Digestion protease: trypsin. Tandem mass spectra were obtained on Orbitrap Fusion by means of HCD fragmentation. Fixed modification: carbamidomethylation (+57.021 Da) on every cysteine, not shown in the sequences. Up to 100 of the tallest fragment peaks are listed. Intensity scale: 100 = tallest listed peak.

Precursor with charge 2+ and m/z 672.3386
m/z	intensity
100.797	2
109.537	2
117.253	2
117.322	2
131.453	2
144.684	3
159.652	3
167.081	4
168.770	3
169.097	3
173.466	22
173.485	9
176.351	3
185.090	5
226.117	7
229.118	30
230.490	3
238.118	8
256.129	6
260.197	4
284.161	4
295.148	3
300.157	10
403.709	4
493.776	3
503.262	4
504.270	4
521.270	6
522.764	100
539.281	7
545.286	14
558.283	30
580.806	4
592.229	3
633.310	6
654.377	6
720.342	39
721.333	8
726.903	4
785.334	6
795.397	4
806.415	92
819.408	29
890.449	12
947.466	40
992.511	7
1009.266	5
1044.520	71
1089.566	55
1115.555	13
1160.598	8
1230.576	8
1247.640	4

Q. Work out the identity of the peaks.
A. 260.197 = y2, 504.270 = y4, 633.310 = y5, 720.342 = y6, 819.408 = y7, 890.449 = y8, 947.466 = y9, 1044.520 = y10, 522.764 = y10 2+, 1115.555 = y11, 558.283 = y11 2+, 1230.576 = y12, 229.118 = b2, 300.157 = b3, 169.097 = internal AP, 226.117 = internal APG

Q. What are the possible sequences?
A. IDAPGAVSEDELK
Chance of being right: 99%

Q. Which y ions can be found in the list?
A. y2, y4, y5, y6, y7, y8, y9, y10, y11 and y12.

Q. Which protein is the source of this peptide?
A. Small COPII coat GTPase SAR1 (sar1, B6JWY1), residues 131 to 143.